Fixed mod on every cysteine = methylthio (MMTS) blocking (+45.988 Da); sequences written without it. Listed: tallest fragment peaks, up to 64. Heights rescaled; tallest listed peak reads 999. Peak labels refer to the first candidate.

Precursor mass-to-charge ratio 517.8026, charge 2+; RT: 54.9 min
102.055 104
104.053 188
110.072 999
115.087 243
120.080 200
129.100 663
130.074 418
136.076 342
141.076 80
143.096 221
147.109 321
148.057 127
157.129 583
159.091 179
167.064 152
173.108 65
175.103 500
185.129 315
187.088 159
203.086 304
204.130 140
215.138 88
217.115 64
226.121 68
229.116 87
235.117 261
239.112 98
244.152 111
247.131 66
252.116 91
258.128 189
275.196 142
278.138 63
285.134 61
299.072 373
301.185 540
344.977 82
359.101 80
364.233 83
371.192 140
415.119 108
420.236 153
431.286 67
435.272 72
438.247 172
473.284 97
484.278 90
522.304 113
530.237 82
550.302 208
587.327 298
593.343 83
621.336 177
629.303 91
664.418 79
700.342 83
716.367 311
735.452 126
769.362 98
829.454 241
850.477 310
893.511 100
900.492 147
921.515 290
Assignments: 301.185 y3 | 438.247 y4 | 664.418 y6 | 735.452 y7 | 850.477 y8 | 921.515 y9 | 185.129 b2 | 371.192 b4 | 484.278 b5 | 420.236 y4-H2O | 364.233 internal LLH | 435.272 internal ALLH | 110.072 imm. H
Suggested sequence: IADALLHPGK
ID confidence: 99%
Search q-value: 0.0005; Measured neutral mass: 1033.591 Da; Order not shown by the fragments: P8-K10
Looks chimeric with: MALENGGLAR, 2+, precursor 516.27. Ions: 203.086 b2 | 473.284 y5 | 587.327 y6 | 716.367 y7 | 829.454 y8 | 900.492 y9

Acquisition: The sample was obtained from Campylobacter jejuni subsp. jejuni 81116. The sample: strain: 81116; genome: CP000814; material: cells; extract: periplasmic proteins (osmotic shock, TCA precipitation); medium: BHI with 5% fetal bovine serum; time: 16-18 h; setting: microaerobic, 37 °C. The proteins underwent trypsin digestion. Instrument used: Q Exactive.